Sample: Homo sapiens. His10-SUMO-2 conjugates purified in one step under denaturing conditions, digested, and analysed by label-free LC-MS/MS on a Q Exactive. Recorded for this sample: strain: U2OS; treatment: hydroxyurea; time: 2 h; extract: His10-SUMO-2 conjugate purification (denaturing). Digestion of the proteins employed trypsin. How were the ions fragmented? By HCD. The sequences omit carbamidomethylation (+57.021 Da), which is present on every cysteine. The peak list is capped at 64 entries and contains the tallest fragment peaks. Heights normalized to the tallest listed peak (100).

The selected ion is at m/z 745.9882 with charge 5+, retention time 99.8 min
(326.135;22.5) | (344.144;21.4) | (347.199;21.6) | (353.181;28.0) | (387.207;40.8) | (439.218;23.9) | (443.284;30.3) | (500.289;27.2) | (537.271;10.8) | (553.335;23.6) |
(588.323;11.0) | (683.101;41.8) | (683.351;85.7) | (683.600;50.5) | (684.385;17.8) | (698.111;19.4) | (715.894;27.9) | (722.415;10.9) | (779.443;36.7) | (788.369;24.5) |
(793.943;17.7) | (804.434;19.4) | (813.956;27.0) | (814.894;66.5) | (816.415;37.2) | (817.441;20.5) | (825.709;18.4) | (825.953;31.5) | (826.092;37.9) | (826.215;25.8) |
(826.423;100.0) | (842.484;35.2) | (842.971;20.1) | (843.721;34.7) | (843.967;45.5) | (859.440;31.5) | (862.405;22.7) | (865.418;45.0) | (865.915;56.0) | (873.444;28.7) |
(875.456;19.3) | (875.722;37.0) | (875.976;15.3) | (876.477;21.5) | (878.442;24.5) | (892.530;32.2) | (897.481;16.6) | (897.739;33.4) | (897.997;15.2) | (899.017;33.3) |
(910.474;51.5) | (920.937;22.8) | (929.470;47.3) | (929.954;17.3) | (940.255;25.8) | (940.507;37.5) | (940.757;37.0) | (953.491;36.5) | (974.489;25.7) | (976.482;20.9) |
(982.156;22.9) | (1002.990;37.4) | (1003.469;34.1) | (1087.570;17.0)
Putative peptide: DLPSLAALSAGPGVGLCEEHGSPAAPQHLLGPGPVAGPK as its M+1 isotope [low]
Precursor neutral mass: 3724.905 Da (M+1 peak)
Peak identities: y8 (722.415), y9 +G (779.443), y10 +L (892.530), y14^2 (684.385), y19^2 (875.976), y25^3 (826.092), y28^3 +PGV (910.474), y29^3 +G (929.470), y31^3 +SA (982.156), y25^3 isotope (826.423), y19^2 isotope (876.477)